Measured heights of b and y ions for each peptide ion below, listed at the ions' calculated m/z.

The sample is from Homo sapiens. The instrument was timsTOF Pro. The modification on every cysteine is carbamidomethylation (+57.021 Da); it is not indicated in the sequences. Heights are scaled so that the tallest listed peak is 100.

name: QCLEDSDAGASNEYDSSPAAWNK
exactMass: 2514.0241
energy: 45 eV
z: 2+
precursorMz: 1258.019
mz: [261.1557, 447.2350, 518.2722, 531.2231, 589.3093, 646.2501, 686.3621, 733.2821, 773.3940, 848.3091, 860.4261, 919.3462, 975.4531, 976.3677, 1047.4048, 1134.4368, 1138.5164, 1248.4797, 1267.5590, 1468.6339, 1539.6710, 1540.5857, 1596.6925]
intensity: [74, 78, 88, 29, 38, 63, 100, 54, 55, 45, 47, 47, 57, 46, 45, 63, 13, 23, 34, 33, 30, 38, 23]
annotation: ["y2", "y3", "y4", "b4", "y5", "b5", "y6", "b6", "y7", "b7", "y8", "b8", "y9", "b9", "b10", "b11", "y10", "b12", "y11", "y13", "y14", "b14", "y15"]

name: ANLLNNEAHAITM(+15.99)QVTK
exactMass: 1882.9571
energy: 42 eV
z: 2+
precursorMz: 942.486
mz: [248.1605, 299.1714, 347.2289, 412.2554, 475.2875, 526.2984, 723.3705, 769.3839, 836.4546, 840.4210, 907.4918, 977.4799, 1044.5507, 1048.5171, 1115.5878, 1161.6011, 1244.6304, 1358.6732, 1472.7162]
intensity: [38, 100, 8, 6, 29, 8, 34, 61, 34, 22, 32, 23, 28, 6, 47, 10, 18, 20, 6]
annotation: ["y2", "b3", "y3", "b4", "y4", "b5", "y6", "b7", "y7", "b8", "y8", "b9", "y9", "b10", "y10", "b11", "y11", "y12", "y13"]

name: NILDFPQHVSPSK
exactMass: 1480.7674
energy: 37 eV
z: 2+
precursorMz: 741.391
mz: [228.1343, 331.1976, 341.2183, 418.2296, 456.2453, 517.2980, 603.3137, 654.3569, 700.3665, 782.4155, 879.4683, 965.4839, 1026.5367, 1064.5524, 1141.5636, 1151.5844, 1254.6477]
intensity: [13, 33, 54, 29, 87, 42, 55, 26, 31, 32, 100, 20, 22, 29, 35, 39, 44]
annotation: ["b2", "y3", "b3", "y4", "b4", "y5", "b5", "y6", "b6", "y7", "y8", "b8", "y9", "b9", "y10", "b10", "y11"]

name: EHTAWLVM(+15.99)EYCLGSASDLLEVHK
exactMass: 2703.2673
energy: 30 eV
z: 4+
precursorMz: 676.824
mz: [267.1088, 284.1717, 313.1401, 368.1565, 369.7291, 383.2401, 419.2163, 439.1936, 470.7585, 506.2771, 512.2827, 549.7931, 578.3038, 625.2729, 625.3668, 634.8459, 714.8612, 738.3569, 738.4509, 796.3929, 837.4254, 853.4778, 860.9142, 934.4319, 940.5098, 983.9661, 984.4608, 1011.5469, 1098.5790, 1113.5034, 1155.6005, 1428.7151, 1591.7784]
intensity: [47, 58, 45, 76, 54, 54, 49, 48, 44, 40, 19, 29, 25, 52, 100, 18, 65, 84, 24, 74, 38, 47, 42, 36, 45, 51, 32, 44, 35, 27, 37, 32, 16]
annotation: ["b2", "y2", "b5++", "b3", "y6++", "y3", "b7++", "b4", "y8++", "y9++", "y4", "y10++", "y11++", "b5", "y5", "y12++", "y13++", "b6", "y6", "y14++", "b7", "y7", "y15++", "y16++", "y8", "y17++", "b8", "y9", "y10", "b9", "y11", "y13", "y14"]

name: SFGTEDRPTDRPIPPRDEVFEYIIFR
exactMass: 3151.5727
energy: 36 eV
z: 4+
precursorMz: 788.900
mz: [292.1292, 435.2714, 494.2686, 548.3555, 631.7916, 637.2464, 711.4188, 792.4145, 840.4614, 840.9409, 890.4003, 946.0093, 987.5298, 1106.4749]
intensity: [14, 81, 100, 67, 77, 37, 64, 70, 34, 48, 86, 85, 69, 63]
annotation: ["b3", "y3", "y7++", "y4", "b11++", "b6", "y5", "y12++", "y6", "y13++", "b8", "y15++", "y7", "b10"]

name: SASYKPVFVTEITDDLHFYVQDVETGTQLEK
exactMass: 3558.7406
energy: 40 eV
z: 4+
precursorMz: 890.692
mz: [246.1084, 276.1554, 389.2395, 409.1718, 440.7318, 490.2660, 502.7666, 517.2980, 537.2667, 540.7899, 560.2800, 605.3112, 618.3457, 624.3093, 634.3195, 661.8531, 675.3672, 712.3770, 733.3879, 776.4149, 828.9094, 880.4564, 883.9460, 897.4388, 905.4575, 952.4755, 953.9809, 979.5247, 1004.5259, 1011.4944, 1026.0096, 1069.0078, 1080.5724, 1107.5413, 1119.5317, 1119.5529, 1157.0756, 1176.0737, 1209.6150, 1221.1049, 1240.5950, 1247.6113, 1278.6183, 1291.1189, 1328.1525, 1653.8007, 1656.8115, 1657.8270]
intensity: [33, 12, 20, 24, 26, 32, 16, 26, 32, 57, 15, 15, 22, 25, 7, 23, 41, 20, 26, 100, 15, 44, 7, 24, 63, 15, 12, 20, 8, 18, 16, 19, 12, 34, 33, 24, 30, 10, 15, 6, 15, 17, 25, 17, 6, 3, 12, 12]
annotation: ["b3", "y2", "y3", "b4", "b8++", "b9++", "y9++", "y4", "b5", "b10++", "y10++", "b11++", "y5", "y11++", "b6", "b12++", "y6", "b13++", "b7", "y7", "y14++", "b8", "b16++", "y15++", "y8", "b17++", "y16++", "b9", "y9", "y17++", "b18++", "y18++", "b10", "b19++", "y19++", "y10", "b20++", "y20++", "b11", "b21++", "y21++", "y11", "b22++", "y22++", "b23++", "b15", "y14", "y28++"]

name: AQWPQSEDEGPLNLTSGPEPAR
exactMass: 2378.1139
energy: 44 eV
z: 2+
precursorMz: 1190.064
mz: [343.2088, 386.1823, 569.3042, 626.3256, 713.3577, 814.4053, 927.4894, 1071.4377]
intensity: [75, 31, 27, 70, 60, 100, 13, 35]
annotation: ["y3", "b3", "y5", "y6", "y7", "y8", "y9", "b9"]

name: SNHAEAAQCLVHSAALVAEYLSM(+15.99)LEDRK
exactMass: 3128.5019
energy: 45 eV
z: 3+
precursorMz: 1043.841
mz: [303.2139, 339.1411, 410.1783, 485.1958, 504.2632, 539.2208, 610.2579, 659.8015, 660.3675, 681.2951, 685.8347, 703.3175, 735.3689, 738.8361, 774.3546, 807.4029, 809.3536, 830.8967, 880.4308, 894.4349, 915.9494, 969.3843, 980.4707, 1007.5190, 1024.5277, 1081.0697, 1082.4684, 1118.5444, 1162.0604, 1170.5823, 1181.5367, 1225.1144, 1235.5781, 1260.6329, 1296.1515, 1360.6727, 1370.6620, 1396.1913, 1582.8146]
intensity: [59, 81, 32, 80, 60, 10, 56, 100, 50, 73, 33, 62, 59, 50, 60, 46, 40, 85, 48, 11, 97, 50, 24, 43, 77, 48, 43, 44, 90, 76, 38, 24, 39, 67, 79, 50, 33, 50, 24]
annotation: ["y2", "b3", "b4", "b9++", "y8++", "b5", "b6", "b12++", "y5", "b7", "y11++", "b13++", "y12++", "b14++", "b15++", "y6", "b8", "b16++", "b17++", "y7", "b18++", "b9", "b19++", "y8", "y18++", "y19++", "b10", "b21++", "b22++", "y9", "b11", "y21++", "b23++", "y22++", "y23++", "y24++", "y11", "y25++", "y13"]

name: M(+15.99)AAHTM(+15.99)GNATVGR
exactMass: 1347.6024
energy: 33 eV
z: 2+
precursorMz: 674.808
mz: [219.0798, 232.1404, 290.1169, 331.2088, 427.1758, 432.2565, 503.2936, 528.2235, 617.3365, 674.3580, 675.2589, 732.2803, 821.3934, 846.3233, 922.4411, 1018.4081, 1059.5000, 1117.4764, 1130.5371, 1174.4979]
intensity: [53, 60, 72, 96, 73, 53, 19, 100, 37, 87, 9, 17, 54, 21, 40, 8, 37, 18, 35, 27]
annotation: ["b2", "y2", "b3", "y3", "b4", "y4", "y5", "b5", "y6", "y7", "b6", "b7", "y8", "b8", "y9", "b10", "y10", "b11", "y11", "b12"]

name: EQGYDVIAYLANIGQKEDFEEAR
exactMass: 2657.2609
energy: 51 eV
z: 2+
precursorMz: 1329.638
mz: [315.1299, 504.2412, 593.2202, 651.3097, 692.2886, 766.3366, 805.3727, 876.4098, 895.3792, 1023.4742, 1039.4731, 1151.5327, 1152.5571, 1208.5542, 1321.6383, 1435.6812, 1450.7213, 1506.7183]
intensity: [74, 60, 58, 47, 69, 63, 100, 71, 28, 27, 42, 33, 40, 28, 76, 13, 13, 40]
annotation: ["b3", "y4", "b5", "y5", "b6", "y6", "b7", "b8", "y7", "y8", "b9", "y9", "b10", "y10", "y11", "y12", "b13", "y13"]